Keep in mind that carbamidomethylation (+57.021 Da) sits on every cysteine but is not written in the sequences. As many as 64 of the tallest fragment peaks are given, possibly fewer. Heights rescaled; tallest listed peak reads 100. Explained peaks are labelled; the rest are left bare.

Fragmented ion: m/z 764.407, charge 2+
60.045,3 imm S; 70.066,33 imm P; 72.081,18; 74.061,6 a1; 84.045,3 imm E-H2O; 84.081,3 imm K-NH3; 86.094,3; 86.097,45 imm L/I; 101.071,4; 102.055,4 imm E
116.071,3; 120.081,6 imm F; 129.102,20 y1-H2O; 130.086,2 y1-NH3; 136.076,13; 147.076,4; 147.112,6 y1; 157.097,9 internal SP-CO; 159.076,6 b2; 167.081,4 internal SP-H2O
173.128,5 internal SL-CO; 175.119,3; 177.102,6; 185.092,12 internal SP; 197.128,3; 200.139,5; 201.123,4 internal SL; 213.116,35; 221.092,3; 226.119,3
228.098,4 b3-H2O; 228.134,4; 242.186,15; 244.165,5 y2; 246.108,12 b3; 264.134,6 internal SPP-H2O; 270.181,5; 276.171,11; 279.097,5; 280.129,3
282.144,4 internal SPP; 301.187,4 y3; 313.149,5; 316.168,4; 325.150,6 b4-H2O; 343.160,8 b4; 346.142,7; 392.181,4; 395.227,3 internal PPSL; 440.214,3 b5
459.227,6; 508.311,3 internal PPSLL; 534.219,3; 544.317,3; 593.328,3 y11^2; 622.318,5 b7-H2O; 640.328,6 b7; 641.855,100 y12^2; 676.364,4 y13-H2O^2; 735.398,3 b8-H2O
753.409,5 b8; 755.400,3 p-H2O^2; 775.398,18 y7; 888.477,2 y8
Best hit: TGSPPSLLPETFGPK (confidence 0.99)
Modifications: none | Theoretical neutral mass: 1526.7981 Da | Explained intensity: 68% | Backbone bonds with an ion: 9 of 14 | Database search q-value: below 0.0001 | Protein: tRNA pseudouridine(38-40) synthase (CNAG_06353, J9VYS1) | Position in protein: 399-413 | Organism: Cryptococcus neoformans | Order not fixed by the main ion series: T1-G2, S6-L7, P9-F12

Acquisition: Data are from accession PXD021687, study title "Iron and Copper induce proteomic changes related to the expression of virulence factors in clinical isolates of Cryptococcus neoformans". Material from Cryptococcus neoformans VNI was analysed. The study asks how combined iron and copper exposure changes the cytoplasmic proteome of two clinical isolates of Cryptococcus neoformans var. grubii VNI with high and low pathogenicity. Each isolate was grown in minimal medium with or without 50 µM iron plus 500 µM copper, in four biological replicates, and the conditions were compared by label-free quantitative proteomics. Sample details: strain: clinical isolate 2807 (VNI); material: cytoplasmic protein extract of yeast cells; medium: minimal medium. Digestion enzyme: trypsin. Instrument for these spectra: Q Exactive HF.